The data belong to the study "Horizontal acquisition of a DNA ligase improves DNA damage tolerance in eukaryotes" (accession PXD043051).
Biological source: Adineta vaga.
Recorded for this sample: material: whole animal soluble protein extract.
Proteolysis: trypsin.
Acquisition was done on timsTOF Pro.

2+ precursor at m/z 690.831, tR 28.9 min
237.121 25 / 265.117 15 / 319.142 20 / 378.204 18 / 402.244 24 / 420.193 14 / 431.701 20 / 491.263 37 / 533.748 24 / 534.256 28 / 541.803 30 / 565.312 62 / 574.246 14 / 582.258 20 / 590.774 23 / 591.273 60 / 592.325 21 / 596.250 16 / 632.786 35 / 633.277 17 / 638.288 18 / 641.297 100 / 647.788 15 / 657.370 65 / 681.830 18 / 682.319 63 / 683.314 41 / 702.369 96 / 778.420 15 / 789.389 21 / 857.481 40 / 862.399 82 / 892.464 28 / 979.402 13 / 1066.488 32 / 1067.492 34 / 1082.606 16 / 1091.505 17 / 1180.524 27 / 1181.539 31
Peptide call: VTNGFC(cam)HYLNR
Estimated probability: 0.99
Modifications: carbamidomethylation on C6; Molecular formula: C60H89N19O17S; Cleavages seen: 7 of 10
Fragment assignments: 319.142: internal-NGF, 402.244: y3, 431.701: y6(2+), 533.748: y8(2+), 565.312: y4, 574.246: internal-C(cam)HYL, 582.258: y9-17(2+), 590.774: y9(2+), 632.786: y10-17(2+), 641.297: y10(2+), 681.830: p-18(2+), 682.319: p-17(2+), 702.369: y5, 862.399: y6, 979.402: b8, 1066.488: y8, 1067.492: y8 isotope, 1180.524: y9